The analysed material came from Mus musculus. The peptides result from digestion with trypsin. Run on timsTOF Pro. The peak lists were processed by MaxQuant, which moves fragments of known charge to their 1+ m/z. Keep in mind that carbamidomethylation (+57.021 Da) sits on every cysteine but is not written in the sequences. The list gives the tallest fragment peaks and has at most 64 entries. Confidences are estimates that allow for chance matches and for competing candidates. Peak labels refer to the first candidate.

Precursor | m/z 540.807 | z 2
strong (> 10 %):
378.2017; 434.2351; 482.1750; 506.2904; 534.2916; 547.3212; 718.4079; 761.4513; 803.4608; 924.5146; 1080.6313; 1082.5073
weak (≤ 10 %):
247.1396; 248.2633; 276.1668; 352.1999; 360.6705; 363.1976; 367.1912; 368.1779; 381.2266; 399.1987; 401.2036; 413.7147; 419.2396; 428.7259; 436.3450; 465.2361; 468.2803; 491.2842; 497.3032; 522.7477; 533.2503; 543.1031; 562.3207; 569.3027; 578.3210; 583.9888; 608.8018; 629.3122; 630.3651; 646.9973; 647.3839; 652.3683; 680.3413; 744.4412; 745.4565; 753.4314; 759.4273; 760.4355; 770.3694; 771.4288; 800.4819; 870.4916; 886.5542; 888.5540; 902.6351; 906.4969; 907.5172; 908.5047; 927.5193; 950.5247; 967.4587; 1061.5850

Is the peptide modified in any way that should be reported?
Yes, namely hydroxyisobutyrylation on K4.

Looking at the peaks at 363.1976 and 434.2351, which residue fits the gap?
Observed 71.0375, residue mass 71.0371, matched to alanine (A).

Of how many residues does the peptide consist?
Number of residues: 9.

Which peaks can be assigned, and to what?
y7 at 924.5146; y5 at 547.3212; y4 at 434.2351; y6 at 761.4513; b4 at 534.2916; b6 at 718.4079; int. YK(hib) at 378.2017; y6^2 at 381.2266; y3 at 363.1976; int. YK(hib)I at 491.2842; y2 at 276.1668; b8 at 906.4969; int. YK(hib)IA at 562.3207; b5 at 647.3839

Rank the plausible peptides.
GVYK(hib)IASTR (90%)

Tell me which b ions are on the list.
b4, b5, b6 and b8.

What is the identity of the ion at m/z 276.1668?
m/z 276.1668 = y2; the last 2 residues (TR), charge 1+.

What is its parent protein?
Nuclear pore complex protein Nup160 (Nup160, Q9Z0W3), residues 685 to 693.